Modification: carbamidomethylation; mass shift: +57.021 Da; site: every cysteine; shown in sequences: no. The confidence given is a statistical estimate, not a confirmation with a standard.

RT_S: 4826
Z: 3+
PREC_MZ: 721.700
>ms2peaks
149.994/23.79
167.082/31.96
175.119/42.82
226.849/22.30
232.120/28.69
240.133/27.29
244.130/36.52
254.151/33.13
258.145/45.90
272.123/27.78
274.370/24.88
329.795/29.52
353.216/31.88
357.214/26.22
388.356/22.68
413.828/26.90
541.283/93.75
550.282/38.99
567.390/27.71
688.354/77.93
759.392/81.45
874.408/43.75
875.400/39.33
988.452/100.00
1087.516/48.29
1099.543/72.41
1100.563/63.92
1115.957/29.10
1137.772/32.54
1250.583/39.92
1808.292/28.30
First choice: ASLSK(+42.01)LGDVYVNDAFGTAHR (prob. 0.90)
PTMs: acetylation on K5 | Formula: C95H147N27O31 | Theoretical neutral mass: 2162.0756 Da | Intensity explained: 51% | Bond coverage: 8 of 19 | Order not shown by the fragments: A1-V9, G16-H19
Interpreted peaks:
175.12  y1
240.13  int(SK(+42.01)-H2O)
254.15  b3-H2O
258.15  int(SK(+42.01))
272.12  int(GDV)
541.28  y5
688.35  y6
759.39  y7
874.41  y8
988.45  y9
1087.52  y10
1250.58  y11

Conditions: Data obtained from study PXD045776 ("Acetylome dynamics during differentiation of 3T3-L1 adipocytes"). The specimen is from Mus musculus. The sample was digested using trypsin. The experiment used Q Exactive HF as its mass spectrometer.